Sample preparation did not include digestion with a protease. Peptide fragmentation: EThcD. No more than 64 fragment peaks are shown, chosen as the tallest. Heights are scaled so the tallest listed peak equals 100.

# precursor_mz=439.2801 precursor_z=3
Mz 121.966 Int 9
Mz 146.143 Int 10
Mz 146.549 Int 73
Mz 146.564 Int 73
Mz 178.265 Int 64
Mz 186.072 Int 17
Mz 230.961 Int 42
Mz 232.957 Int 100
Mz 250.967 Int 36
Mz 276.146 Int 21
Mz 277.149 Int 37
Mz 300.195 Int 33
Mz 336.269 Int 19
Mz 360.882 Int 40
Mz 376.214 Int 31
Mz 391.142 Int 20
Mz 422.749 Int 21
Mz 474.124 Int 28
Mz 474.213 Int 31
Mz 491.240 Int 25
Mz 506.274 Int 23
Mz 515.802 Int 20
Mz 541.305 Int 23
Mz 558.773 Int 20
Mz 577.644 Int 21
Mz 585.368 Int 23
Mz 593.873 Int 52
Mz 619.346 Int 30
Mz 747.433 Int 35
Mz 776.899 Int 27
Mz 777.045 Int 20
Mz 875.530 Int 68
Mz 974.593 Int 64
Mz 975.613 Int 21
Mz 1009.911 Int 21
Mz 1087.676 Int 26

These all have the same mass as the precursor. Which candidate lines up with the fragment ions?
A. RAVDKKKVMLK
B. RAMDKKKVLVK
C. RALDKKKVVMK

B. The number of matched b, y, c and z ions is 2 for A, 10 for B and 3 for C.

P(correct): 0.99
Fragment annotation: c7 (875.530) | c8 (974.593) | c10^2 (593.873) | c6 (747.433) | b4 (474.213) | c3 (376.214) | c5 (619.346) | c9 (1087.676) | c4 (491.240) | b10^2 (585.368)